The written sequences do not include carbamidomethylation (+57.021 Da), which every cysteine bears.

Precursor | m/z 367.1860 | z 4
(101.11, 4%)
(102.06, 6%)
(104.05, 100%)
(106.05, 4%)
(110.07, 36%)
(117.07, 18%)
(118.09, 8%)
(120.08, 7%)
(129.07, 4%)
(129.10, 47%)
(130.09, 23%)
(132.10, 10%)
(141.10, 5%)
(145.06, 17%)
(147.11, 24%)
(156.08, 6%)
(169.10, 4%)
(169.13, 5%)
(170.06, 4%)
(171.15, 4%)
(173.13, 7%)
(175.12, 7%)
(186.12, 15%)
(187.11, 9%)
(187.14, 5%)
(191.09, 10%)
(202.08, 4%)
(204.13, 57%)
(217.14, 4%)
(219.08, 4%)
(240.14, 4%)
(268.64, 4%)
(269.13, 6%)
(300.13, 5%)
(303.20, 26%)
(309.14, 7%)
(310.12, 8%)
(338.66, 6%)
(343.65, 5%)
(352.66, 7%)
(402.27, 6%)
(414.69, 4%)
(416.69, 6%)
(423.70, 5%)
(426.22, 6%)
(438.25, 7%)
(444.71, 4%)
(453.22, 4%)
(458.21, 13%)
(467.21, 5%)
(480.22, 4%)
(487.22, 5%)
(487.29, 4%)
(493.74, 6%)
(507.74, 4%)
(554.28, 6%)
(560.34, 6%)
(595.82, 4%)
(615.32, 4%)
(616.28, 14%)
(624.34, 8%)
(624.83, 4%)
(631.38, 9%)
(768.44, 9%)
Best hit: MSGGDHIHAGTVVGK (99%)
Modifications: none
Formula: C61H100N20O20S
Calculated mass: 1464.7143 Da
Precursor error: +0.4 ppm
Source protein: Ribulose bisphosphate carboxylase large chain (rbcL, P06292)
Position in protein: 320-334
Organism: Marchantia polymorpha
Residues whose order the peaks leave open: M1-S2, G4-I7, G10-T11
Annotation:
(101.11, 4%) Imm-K
(102.06, 6%) unknown
(104.05, 100%) Imm-M
(106.05, 4%) unknown
(110.07, 36%) Imm-H
(117.07, 18%) SG-CO internal
(118.09, 8%) unknown
(120.08, 7%) unknown
(129.07, 4%) AG internal
(129.10, 47%) y1-H2O
(130.09, 23%) y1-NH3
(132.10, 10%) unknown
(141.10, 5%) unknown
(145.06, 17%) SG internal
(147.11, 24%) y1
(156.08, 6%) unknown
(169.10, 4%) unknown
(169.13, 5%) unknown
(170.06, 4%) unknown
(171.15, 4%) unknown
(173.13, 7%) unknown
(175.12, 7%) unknown
(186.12, 15%) y2-H2O
(187.11, 9%) y2-NH3
(187.14, 5%) unknown
(191.09, 10%) a2
(202.08, 4%) SGG internal
(204.13, 57%) y2
(217.14, 4%) unknown
(219.08, 4%) b2
(240.14, 4%) unknown
(268.64, 4%) unknown
(269.13, 6%) unknown
(300.13, 5%) unknown
(303.20, 26%) y3
(309.14, 7%) unknown
(310.12, 8%) GDH internal
(338.66, 6%) unknown
(343.65, 5%) unknown
(352.66, 7%) unknown
(402.27, 6%) y4
(414.69, 4%) unknown
(416.69, 6%) unknown
(423.70, 5%) unknown
(426.22, 6%) unknown
(438.25, 7%) unknown
(444.71, 4%) unknown
(453.22, 4%) unknown
(458.21, 13%) unknown
(467.21, 5%) unknown
(480.22, 4%) unknown
(487.22, 5%) unknown
(487.29, 4%) unknown
(493.74, 6%) unknown
(507.74, 4%) unknown
(554.28, 6%) unknown
(560.34, 6%) y6
(595.82, 4%) y12^2
(615.32, 4%) y13-H2O^2
(616.28, 14%) unknown
(624.34, 8%) y13^2
(624.83, 4%) unknown
(631.38, 9%) y7
(768.44, 9%) y8

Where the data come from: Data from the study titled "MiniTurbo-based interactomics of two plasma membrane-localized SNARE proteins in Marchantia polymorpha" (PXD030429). Source species: Marchantia polymorpha. Peptides were produced with trypsin as the protease. Fragmentation by HCD; spectra measured on Q Exactive.